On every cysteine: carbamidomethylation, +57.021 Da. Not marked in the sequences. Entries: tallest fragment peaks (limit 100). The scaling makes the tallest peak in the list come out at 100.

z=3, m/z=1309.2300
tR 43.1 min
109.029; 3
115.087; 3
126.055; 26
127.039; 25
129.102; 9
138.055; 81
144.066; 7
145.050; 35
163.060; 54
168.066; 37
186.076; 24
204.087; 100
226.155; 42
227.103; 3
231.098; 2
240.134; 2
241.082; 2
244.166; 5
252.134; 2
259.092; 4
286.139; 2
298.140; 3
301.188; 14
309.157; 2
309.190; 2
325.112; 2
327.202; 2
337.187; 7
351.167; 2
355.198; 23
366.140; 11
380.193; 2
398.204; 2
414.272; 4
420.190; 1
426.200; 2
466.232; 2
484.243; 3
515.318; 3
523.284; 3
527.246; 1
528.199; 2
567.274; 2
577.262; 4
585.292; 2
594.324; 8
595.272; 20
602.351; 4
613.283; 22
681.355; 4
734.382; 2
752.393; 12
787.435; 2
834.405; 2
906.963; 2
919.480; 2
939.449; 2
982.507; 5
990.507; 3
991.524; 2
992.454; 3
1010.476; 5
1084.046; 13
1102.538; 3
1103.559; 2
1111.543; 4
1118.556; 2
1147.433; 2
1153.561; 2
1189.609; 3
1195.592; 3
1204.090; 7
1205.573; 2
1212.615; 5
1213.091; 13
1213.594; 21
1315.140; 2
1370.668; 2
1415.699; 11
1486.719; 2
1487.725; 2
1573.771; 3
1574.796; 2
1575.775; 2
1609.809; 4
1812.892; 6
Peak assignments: 244.166 -> y2 +PK, 301.188 -> y3 +G, 414.272 -> y4 +L, 515.318 -> y5 +T, 602.351 -> y6 +S, 787.435 -> y8 +AN, 1212.615 -> y12, 1609.809 -> y17, 982.507 -> y20++ +PKE, 259.092 -> b2 +EE, 484.243 -> b4 +PK, 613.283 -> b5 +E, 939.449 -> b9, 1010.476 -> b10 +A, 129.102 -> y1-H2O, 226.155 -> y2-H2O, 1195.592 -> y12-NH3, 241.082 -> b2-H2O, 466.232 -> b4-H2O, 595.272 -> b5-H2O, 298.140 -> b5-H2O++, 834.405 -> b8-H2O, 992.454 -> b10-H2O, 231.098 -> a2, 585.292 -> a5, 138.055 -> ox HexNAc fragment, 144.066 -> ox HexNAc fragment, 168.066 -> ox HexNAc-2H2O, 186.076 -> ox HexNAc-H2O, 204.087 -> ox HexNAc, 366.140 -> ox HexHexNAc, 528.199 -> ox Hex2HexNAc, 1111.543 -> Y0++, 1213.091 -> Y1++, 227.103 -> internal-EP, 240.134 -> internal-PAA, 337.187 -> internal-EPK-H2O, 355.198 -> internal-EPK, 398.204 -> internal-PAASA, 426.200 -> internal-PEAQ, 523.284 -> internal-PKEPA, 594.324 -> internal-PKEPAA, 1213.594 -> Y1++ isotope
What it could be: {"EEPKEPAASAPEAQAN[+1702.5813]STLGPK via the M+1 peak": "90%"}
Modified residues: an N-glycan of composition HexNAc2Hex8 on N16
Calculated mass: 3923.6676 Da
Matched intensity: 67%
Bond coverage: 11 of 21
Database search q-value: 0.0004
Protein: Protein disulfide-isomerase A2 (Pdia2, D3Z6P0)
Neutral mass: 3924.668 Da (M+1 peak)

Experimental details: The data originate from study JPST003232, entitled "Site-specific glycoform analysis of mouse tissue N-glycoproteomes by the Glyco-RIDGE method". The material is from Mus musculus. Recorded for this sample: material: pancreas. Digest: trypsin. Instrument = LTQ Orbitrap Velos.